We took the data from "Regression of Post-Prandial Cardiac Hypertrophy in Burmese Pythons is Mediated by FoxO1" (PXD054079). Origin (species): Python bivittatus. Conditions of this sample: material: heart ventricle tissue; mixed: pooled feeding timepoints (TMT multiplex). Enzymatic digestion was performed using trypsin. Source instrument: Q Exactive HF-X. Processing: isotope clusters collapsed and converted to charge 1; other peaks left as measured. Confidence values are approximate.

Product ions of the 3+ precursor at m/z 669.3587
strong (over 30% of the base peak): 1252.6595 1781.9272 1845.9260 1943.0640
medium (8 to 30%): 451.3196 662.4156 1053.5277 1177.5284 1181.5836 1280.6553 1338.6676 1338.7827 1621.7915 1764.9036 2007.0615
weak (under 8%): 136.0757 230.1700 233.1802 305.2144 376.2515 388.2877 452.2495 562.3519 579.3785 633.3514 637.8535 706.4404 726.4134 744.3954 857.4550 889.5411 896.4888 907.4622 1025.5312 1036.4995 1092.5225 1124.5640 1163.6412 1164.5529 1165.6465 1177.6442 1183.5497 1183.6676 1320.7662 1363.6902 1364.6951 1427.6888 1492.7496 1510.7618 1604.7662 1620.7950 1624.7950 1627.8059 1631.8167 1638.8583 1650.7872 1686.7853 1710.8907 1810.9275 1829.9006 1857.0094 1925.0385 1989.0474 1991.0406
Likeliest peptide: [+304.2071]-NREGYEAGVM[+15.9949]QK[+304.2071] - secure, 99%
Mods: a TMTpro tag on the N-terminus, oxidation on M10 and a TMTpro tag on K12
Molecular formula: C73[13C]14H142N20[15N]4O27S
Monoisotopic mass: 2005.0548 Da
Error: -0.3 ppm
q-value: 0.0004
Source protein: OCIA domain-containing protein 1 (OCIAD1, A0A9F2RF99)
Position in protein: 199-210
Taxon: Python bivittatus
Residues whose order the peaks leave open: N1-E6
Annotated peaks: 136.0757 [Imm-Y]; 305.2144 [intact tag]; 451.3196 [y1]; 562.3519 [y2-NH3]; 579.3785 [y2]; 662.4156 [y3-CH4SO]; 726.4134 [y3]; 744.3954 [b4-NH3]; 889.5411 [y6-CH4SO]; 907.4622 [b5-NH3]; 1025.5312 [a6]; 1036.4995 [b6-NH3]; 1053.5277 [b6]; 1124.5640 [b7]; 1164.5529 [b8-NH3]; 1181.5836 [b8]; 1252.6595 [a9]; 1280.6553 [b9]; 1363.6902 [b10-CH4SO]; 1364.6951 [b10-CH4SO iso1]; 1427.6888 [b10]